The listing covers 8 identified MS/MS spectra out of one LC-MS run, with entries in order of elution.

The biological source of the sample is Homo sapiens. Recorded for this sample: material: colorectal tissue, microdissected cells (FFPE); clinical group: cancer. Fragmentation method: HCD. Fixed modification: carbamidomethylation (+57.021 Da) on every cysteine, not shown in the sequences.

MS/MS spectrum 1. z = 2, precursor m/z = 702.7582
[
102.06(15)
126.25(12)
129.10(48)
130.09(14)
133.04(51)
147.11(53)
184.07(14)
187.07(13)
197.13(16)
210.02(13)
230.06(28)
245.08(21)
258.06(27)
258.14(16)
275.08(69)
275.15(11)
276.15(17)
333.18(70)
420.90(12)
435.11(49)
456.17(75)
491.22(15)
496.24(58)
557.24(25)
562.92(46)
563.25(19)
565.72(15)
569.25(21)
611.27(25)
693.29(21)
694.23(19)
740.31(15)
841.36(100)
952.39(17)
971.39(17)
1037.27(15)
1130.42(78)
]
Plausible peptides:
1) CNCETEDYGEK, probability 0.99
PTMs: only the fixed ones
Elemental formula: C54H81N15O25S2
Precursor error: +3.5 ppm
Backbone bonds with an ion: 9 of 10
Interpreted peaks: 841.36 is y(7); 333.18 is y(3); 275.08 is b(2); 496.24 is y(4); 147.11 is y(1); 133.04 is a(1); 435.11 is b(3); 129.10 is y(1)-H2O; 258.06 is b(2)-NH3; 611.27 is y(5); 245.08 is internal ED; 952.39 is y(8)-H2O; 276.15 is y(2); 258.14 is y(2)-H2O; 565.72 is y(9)++; 740.31 is y(6); 102.06 is E immonium; 130.09 is y(1)-NH3; 187.07 is internal GE

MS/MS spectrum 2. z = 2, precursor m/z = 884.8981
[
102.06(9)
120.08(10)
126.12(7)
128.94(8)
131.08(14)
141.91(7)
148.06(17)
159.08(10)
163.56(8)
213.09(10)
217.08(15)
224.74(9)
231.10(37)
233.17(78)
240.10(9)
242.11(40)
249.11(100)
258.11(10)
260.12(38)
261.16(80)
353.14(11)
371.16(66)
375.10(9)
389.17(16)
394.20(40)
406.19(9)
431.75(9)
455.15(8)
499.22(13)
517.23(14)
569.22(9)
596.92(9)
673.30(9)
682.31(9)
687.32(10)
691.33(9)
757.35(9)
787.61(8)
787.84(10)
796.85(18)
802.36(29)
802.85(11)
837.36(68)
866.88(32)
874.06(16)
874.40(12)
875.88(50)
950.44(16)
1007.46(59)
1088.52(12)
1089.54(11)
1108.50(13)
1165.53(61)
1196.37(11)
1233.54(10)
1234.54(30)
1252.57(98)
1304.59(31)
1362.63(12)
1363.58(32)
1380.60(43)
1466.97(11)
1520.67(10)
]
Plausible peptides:
1) SATEQSGTGIRSESETE, probability 0.99
PTMs: none
Elemental formula: C68H113N21O34
Precursor error: +3.3 ppm
Backbone bonds with an ion: 13 of 16
Interpreted peaks: 249.11 is y(2); 1252.57 is y(12); 837.36 is y(7); 371.16 is b(4)-H2O; 1165.53 is y(11); 1007.46 is y(9); 875.88 is parent-H2O++; 1380.60 is y(13); 242.11 is b(3)-H2O; 260.12 is b(3); 231.10 is y(2)-H2O; 1363.58 is y(13)-NH3; 1304.59 is b(13); 1234.54 is y(12)-H2O; 802.36 is b(16)-H2O++; 796.85 is y(15)-H2O++; 148.06 is y(1); 950.44 is y(8); 389.17 is b(4); 217.08 is internal SE; 517.23 is b(5); 131.08 is a(2); 1108.50 is y(10); 499.22 is b(5)-H2O; 1088.52 is b(11); 1362.63 is y(13)-H2O; 802.85 is b(16)-NH3++; 687.32 is b(14)-H2O++; 159.08 is b(2); 1520.67 is b(15); 258.11 is internal EQ; 682.31 is y(13)-NH3++; 240.10 is internal EQ-H2O; 102.06 is E immonium

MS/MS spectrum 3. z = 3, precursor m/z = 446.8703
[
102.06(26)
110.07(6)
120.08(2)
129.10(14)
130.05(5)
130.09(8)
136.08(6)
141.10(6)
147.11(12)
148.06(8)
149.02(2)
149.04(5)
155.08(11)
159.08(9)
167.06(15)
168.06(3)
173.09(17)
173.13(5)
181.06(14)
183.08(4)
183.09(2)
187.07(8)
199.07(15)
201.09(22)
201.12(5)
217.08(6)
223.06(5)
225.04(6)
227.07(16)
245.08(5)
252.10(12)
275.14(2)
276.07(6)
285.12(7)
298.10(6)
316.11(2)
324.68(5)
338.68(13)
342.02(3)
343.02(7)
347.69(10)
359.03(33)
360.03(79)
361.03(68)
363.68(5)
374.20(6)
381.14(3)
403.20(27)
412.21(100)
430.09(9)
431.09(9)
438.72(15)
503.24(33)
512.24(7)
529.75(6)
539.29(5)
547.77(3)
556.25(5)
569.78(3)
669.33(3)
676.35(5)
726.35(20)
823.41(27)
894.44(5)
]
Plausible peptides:
1) EDAEAPGIRDHE, probability 0.99
PTMs: none
Elemental formula: C54H83N17O23
Precursor error: +3.2 ppm
Backbone bonds with an ion: 9 of 11
Interpreted peaks: 412.21 is y(7)++; 503.24 is y(9)-H2O++; 403.20 is y(7)-H2O++; 823.41 is y(7); 102.06 is a(1); 201.09 is internal AE; 726.35 is y(6); 173.09 is internal AE-CO; 227.07 is b(2)-H2O; 438.72 is y(8)-H2O++; 155.08 is internal PG; 159.08 is internal DA-CO; 148.06 is y(1); 187.07 is internal DA; 512.24 is y(9)++; 285.12 is y(2); 298.10 is b(3)-H2O; 110.07 is H immonium; 217.08 is a(2); 130.05 is y(1)-H2O; 894.44 is y(8); 245.08 is b(2); 539.29 is internal PGIRD; 556.25 is y(4); 676.35 is internal PGIRDH; 363.68 is y(6)++; 183.08 is internal AE-H2O; 669.33 is y(5); 547.77 is y(10)++; 316.11 is b(3)

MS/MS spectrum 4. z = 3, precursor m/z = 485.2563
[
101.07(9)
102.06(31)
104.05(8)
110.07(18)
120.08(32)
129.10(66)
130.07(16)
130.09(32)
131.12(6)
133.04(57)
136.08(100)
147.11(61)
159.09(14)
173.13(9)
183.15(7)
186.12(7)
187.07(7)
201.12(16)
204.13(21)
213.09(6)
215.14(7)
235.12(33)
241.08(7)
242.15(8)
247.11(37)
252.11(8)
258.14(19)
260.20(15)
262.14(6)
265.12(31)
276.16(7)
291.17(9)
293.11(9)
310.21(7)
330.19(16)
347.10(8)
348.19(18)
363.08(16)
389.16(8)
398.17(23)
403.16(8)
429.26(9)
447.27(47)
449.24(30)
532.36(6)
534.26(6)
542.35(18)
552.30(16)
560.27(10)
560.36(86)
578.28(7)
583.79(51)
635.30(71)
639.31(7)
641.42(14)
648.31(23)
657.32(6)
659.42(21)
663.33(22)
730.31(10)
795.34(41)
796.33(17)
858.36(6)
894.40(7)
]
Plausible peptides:
1) HPIVIVCGETGSGK, probability 0.99
PTMs: only the fixed ones
Elemental formula: C62H104N18O20S
Precursor error: +5.2 ppm
Backbone bonds with an ion: 11 of 13
Interpreted peaks: 560.36 is b(5); 635.30 is y(7); 129.10 is y(1)-H2O; 147.11 is y(1); 133.04 is C(cam) immonium; 447.27 is b(4); 795.34 is y(8); 235.12 is b(2); 130.09 is y(1)-NH3; 102.06 is E immonium; 449.24 is y(5); 398.17 is y(8)++; 204.13 is y(2); 659.42 is b(6); 348.19 is y(4); 110.07 is H immonium; 542.35 is b(5)-H2O; 330.19 is b(3)-H2O; 641.42 is b(6)-H2O; 560.27 is y(6)-H2O; 429.26 is b(4)-H2O; 291.17 is y(3); 347.10 is internal CGE; 389.16 is y(8)-H2O++; 187.07 is internal GE; 578.28 is y(6); 894.40 is y(9); 310.21 is internal PIV; 186.12 is y(2)-H2O; 532.36 is a(5)

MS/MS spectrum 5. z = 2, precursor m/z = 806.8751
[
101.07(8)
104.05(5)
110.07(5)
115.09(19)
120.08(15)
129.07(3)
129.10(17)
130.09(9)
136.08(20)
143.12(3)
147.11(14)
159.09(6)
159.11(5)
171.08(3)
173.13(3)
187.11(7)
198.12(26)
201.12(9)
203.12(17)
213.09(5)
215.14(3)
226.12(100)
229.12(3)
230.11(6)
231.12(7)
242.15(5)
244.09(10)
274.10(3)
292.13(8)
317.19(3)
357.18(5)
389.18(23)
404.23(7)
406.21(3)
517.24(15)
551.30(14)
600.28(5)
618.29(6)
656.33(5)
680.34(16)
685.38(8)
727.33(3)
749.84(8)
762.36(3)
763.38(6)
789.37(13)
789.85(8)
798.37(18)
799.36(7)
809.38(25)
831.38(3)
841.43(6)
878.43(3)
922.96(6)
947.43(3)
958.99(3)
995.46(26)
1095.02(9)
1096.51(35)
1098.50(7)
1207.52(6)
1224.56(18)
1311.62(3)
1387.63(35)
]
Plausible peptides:
1) PQYQTWEEFSRAA, probability 0.99
PTMs: none
Elemental formula: C73H101N19O23
Precursor error: +2.4 ppm
Backbone bonds with an ion: 10 of 12
Interpreted peaks: 226.12 is b(2); 1096.51 is y(9); 1387.63 is y(11); 198.12 is a(2); 995.46 is y(8); 809.38 is y(7); 389.18 is b(3); 136.08 is Y immonium; 1224.56 is y(10); 798.37 is parent-NH3++; 680.34 is y(6); 120.08 is F immonium; 517.24 is b(4); 551.30 is y(5); 292.13 is internal QY; 749.84 is y(12)-NH3++; 101.07 is Q immonium; 404.23 is y(4); 230.11 is internal QT; 159.09 is W immonium; 618.29 is b(5); 600.28 is b(5)-H2O; 317.19 is y(3); 762.36 is b(12)++

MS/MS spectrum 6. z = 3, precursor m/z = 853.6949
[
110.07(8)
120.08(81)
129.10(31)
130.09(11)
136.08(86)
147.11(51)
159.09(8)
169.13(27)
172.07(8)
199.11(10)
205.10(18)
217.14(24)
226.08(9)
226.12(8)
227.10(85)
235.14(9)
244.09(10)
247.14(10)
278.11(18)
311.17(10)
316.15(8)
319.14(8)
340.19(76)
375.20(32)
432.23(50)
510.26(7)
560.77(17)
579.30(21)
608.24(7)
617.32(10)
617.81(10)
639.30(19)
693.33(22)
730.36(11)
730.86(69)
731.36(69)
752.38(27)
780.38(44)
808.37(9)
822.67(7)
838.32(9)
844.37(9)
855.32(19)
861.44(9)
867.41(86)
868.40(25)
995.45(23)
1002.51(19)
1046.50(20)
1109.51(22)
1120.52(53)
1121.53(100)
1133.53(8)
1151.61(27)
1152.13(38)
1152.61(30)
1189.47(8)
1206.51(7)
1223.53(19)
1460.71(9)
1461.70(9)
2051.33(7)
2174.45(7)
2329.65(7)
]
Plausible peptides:
1) FGGGGSYNDFGNYNNQSSNFGPMK, probability 0.99
PTMs: none
Elemental formula: C111H151N31O38S
Precursor error: +2.8 ppm
Backbone bonds with an ion: 14 of 23
Interpreted peaks: 867.41 is y(8); 136.08 is Y immonium; 120.08 is F immonium; 147.11 is y(1); 432.23 is y(4); 780.38 is y(7); 375.20 is y(3); 129.10 is y(1)-H2O; 995.45 is y(9); 693.33 is y(6); 1109.51 is y(10); 579.30 is y(5); 855.32 is b(9); 1223.53 is y(11); 205.10 is b(2); 130.09 is y(1)-NH3; 844.37 is y(15)-NH3++; 319.14 is b(4); 172.07 is internal GGG; 1206.51 is y(23)++; 608.24 is b(7)-H2O

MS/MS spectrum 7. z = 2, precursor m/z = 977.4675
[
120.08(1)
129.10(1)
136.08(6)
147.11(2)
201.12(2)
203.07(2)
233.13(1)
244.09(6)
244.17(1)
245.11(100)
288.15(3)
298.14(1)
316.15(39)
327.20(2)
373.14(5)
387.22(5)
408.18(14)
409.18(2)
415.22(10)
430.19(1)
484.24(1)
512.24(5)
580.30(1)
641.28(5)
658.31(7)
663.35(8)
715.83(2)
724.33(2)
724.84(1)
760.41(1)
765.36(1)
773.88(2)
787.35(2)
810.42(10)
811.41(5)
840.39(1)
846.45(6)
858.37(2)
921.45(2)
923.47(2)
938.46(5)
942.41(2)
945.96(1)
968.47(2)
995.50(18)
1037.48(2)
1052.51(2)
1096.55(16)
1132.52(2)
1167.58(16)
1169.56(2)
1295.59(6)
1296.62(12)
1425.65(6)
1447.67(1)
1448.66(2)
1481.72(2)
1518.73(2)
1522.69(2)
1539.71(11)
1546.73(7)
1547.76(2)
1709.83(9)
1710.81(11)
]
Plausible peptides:
1) SDLVNEEATGQFRVYPE, probability 0.99
PTMs: none
Elemental formula: C85H128N22O31
Precursor error: +4.5 ppm
Backbone bonds with an ion: 14 of 16
Interpreted peaks: 245.11 is y(2); 316.15 is b(3); 995.50 is y(8); 1167.58 is y(10); 1096.55 is y(9); 408.18 is y(3); 1296.62 is y(11); 1539.71 is y(13); 415.22 is b(4); 810.42 is y(6); 1709.83 is b(15); 663.35 is y(5); 658.31 is b(6); 1546.73 is b(14); 1425.65 is y(12); 136.08 is Y immonium; 244.09 is internal NE; 387.22 is a(4); 512.24 is b(5)-NH3; 938.46 is y(7); 373.14 is internal NEE; 641.28 is b(6)-NH3; 288.15 is a(3); 921.45 is y(7)-NH3; 724.33 is b(13)++; 787.35 is b(7); 203.07 is b(2); 773.88 is b(14)++; 858.37 is b(8); 1448.66 is b(13) M+1; 1522.69 is y(13)-NH3; 327.20 is internal LVN; 715.83 is b(13)-NH3++; 968.47 is parent-H2O++; 942.41 is b(9)-NH3; 298.14 is b(3)-H2O; 1447.67 is b(13); 765.36 is b(14)-NH3++; 840.39 is b(8)-H2O; 120.08 is F immonium

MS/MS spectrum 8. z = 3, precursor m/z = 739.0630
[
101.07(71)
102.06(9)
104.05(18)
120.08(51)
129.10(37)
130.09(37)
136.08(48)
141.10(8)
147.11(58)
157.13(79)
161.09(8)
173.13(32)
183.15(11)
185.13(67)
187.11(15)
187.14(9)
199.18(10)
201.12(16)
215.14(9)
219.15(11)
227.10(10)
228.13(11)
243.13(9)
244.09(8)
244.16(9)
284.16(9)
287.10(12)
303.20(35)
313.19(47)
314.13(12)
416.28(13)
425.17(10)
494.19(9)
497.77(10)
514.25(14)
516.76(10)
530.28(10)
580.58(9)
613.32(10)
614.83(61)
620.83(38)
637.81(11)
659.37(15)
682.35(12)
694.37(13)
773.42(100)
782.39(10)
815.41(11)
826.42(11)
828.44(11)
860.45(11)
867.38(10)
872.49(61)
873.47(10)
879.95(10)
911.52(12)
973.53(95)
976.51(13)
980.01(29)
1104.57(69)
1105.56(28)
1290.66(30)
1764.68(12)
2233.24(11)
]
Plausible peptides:
1) AIQPDTSLVSVMTVNNEIGVK, probability 0.99
PTMs: none
Elemental formula: C95H163N25O33S
Precursor error: +4.8 ppm
Backbone bonds with an ion: 12 of 20
Interpreted peaks: 773.42 is y(7); 973.53 is y(9); 157.13 is a(2); 101.07 is Q immonium; 1104.57 is y(10); 185.13 is b(2); 872.49 is y(8); 147.11 is y(1); 313.19 is b(3); 130.09 is y(1)-NH3; 129.10 is y(1)-H2O; 303.20 is y(3); 173.13 is internal SL-CO; 1290.66 is y(12); 104.05 is M immonium; 201.12 is internal SL; 659.37 is y(6); 187.11 is internal VS; 514.25 is internal PDTSL; 416.28 is y(4); 314.13 is internal PDT; 826.42 is b(8); 613.32 is internal PDTSLV; 102.06 is E immonium; 215.14 is internal EI-CO; 243.13 is internal EI; 244.09 is internal NE